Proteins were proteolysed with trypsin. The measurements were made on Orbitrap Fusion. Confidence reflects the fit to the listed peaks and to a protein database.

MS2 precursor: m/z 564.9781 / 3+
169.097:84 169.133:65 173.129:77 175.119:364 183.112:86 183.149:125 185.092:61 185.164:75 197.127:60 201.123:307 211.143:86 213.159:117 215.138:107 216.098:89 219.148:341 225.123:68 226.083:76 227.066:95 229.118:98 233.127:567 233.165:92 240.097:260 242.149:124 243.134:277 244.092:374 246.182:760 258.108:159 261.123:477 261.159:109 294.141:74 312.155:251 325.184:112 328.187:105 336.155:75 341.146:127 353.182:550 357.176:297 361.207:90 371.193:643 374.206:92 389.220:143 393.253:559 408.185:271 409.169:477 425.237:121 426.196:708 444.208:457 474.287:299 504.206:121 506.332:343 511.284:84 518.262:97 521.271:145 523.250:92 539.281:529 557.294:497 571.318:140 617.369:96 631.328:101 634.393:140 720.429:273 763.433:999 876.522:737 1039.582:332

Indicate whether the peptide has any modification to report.
No, none.

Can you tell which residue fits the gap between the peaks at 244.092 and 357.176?
Measured gap 113.084 versus residue mass 113.084: a match to leucine or isoleucine (L/I).

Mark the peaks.
246.182: y2 +VK
393.253: y3 +F
197.127: y3++
506.332: y4 +L
634.393: y5 +Q
763.433: y6 +E
876.522: y7 +L
1039.582: y8 +Y
244.092: b2 +QD
357.176: b3 +I
444.208: b4 +S
557.294: b5 +L
617.369: y5-NH3
511.284: y8-H2O++
226.083: b2-H2O
227.066: b2-NH3
426.196: b4-H2O
539.281: b5-H2O
216.098: a2
173.129: internal-IS-CO
183.112: internal-IS-H2O
183.149: internal-LP-CO
201.123: internal-IS
211.143: internal-LP
215.138: internal-LE-CO
225.123: internal-LE-H2O
229.118: internal-DI
233.127: internal-PY-CO
233.165: internal-LF-CO
240.097: internal-EQ-H2O
242.149: internal-QL
243.134: internal-LE
258.108: internal-EQ
261.123: internal-PY
261.159: internal-LF
353.182: internal-LEQ-H2O
371.193: internal-LEQ
374.206: internal-LPY
389.220: internal-QLF
518.262: internal-EQLF

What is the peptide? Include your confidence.
1) QDISLPYLEQLFVK, 0.99

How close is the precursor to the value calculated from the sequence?
By calculation the m/z is 564.9784, which means an error of -0.6 ppm.